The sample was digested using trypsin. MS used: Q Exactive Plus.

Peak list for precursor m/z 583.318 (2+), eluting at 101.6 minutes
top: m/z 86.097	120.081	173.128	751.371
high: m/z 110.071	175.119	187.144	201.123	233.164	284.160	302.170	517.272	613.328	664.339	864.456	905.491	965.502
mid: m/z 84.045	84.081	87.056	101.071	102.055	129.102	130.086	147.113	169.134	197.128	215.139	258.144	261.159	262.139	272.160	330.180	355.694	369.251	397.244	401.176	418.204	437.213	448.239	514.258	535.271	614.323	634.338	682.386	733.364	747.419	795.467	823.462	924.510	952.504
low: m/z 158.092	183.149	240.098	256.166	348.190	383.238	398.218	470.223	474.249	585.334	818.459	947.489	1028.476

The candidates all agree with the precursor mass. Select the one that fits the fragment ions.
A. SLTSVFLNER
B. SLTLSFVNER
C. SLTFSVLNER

The answer is B. Matches (b and y ions) = 6 for A, 9 for B and 6 for C.

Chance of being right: 0.90
Explained peaks: 751.371 y6, 173.128 a2, 86.097 immonium L/I, 120.081 immonium F, 201.123 b2, 965.502 y8, 187.144 int LT-CO, 284.160 b3-H2O, 864.456 y7, 664.339 y5, 302.170 b3, 517.272 y4, 175.119 y1, 215.139 int LT, 418.204 y3, 84.045 immonium E-H2O, 102.055 immonium E, 87.056 immonium N, 197.128 int LT-H2O, 401.176 y3-NH3, 330.180 int LSF-H2O, 397.244 b4-H2O, 733.364 y6-H2O, 947.489 y8-H2O, 348.190 int LSF, 474.249 y8-H2O++, 158.092 y1-NH3